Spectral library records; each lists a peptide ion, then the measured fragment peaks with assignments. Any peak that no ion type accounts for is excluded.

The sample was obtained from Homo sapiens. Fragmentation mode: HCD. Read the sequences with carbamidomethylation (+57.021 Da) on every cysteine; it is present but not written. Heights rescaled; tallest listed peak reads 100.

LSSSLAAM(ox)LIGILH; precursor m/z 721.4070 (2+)
110.071  38 H immonium
156.076  100 y(1)
157.060  6 int. SS-H2O
157.133  7 int. LA-CO
171.111  6 int. IG
173.128  57 a(2)
175.071  7 int. SS
183.113  23 b(2)-H2O
185.128  12 int. LA
201.123  47 b(2)
269.160  37 y(2)
270.142  52 b(3)-H2O
272.160  6 int. SLA
290.114  6 int. AAM(ox)
332.163  8 int. AM(ox)L
357.175  49 b(4)-H2O
375.187  11 b(4)
382.247  9 y(3)
403.200  6 int. LAAM(ox)
431.231  8 int. M(ox)LIG
439.264  94 y(4)
552.349  38 y(5)
665.433  26 y(6)
812.464  35 y(7)
883.502  72 y(8)
954.542  79 y(9)
1067.614  20 y(10)
1154.648  10 y(11)
1241.687  8 y(12)
Conf.: firm, 99%